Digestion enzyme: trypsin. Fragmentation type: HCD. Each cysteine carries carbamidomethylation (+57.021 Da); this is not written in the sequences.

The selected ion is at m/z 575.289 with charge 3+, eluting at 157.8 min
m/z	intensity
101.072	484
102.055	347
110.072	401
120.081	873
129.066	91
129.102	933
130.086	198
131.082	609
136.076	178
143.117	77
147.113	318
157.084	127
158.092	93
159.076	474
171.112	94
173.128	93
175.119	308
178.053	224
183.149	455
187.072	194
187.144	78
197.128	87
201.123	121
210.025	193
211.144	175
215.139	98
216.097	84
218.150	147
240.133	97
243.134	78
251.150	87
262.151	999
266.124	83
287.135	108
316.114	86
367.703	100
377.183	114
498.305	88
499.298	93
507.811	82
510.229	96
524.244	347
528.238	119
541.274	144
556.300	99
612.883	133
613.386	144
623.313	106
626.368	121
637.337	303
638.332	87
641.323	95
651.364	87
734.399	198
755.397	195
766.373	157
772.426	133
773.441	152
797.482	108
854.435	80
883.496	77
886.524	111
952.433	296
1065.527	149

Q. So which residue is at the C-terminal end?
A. Arginine (R)

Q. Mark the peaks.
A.
175.119 y1 +R
262.151 y2 +S
377.183 y3 +D
524.244 y4 +F
637.337 y5 +I
766.373 y6 +E
952.433 y8 +GE
1065.527 y9 +L
159.076 b2 +SA
772.426 b8
158.092 y1-NH3
528.238 b6-H2O
641.323 b7-H2O
755.397 b8-NH3
131.082 a2
143.117 internal LG-CO
171.112 internal LG
187.072 internal GE
187.144 internal TI-CO
197.128 internal TI-H2O
215.139 internal TI
216.097 internal NT
243.134 internal EI
287.135 internal TAN
316.114 internal GEE
102.055 imm E
120.081 imm F

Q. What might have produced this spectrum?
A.
#1 SATANTILGEEIFDSR (0.99)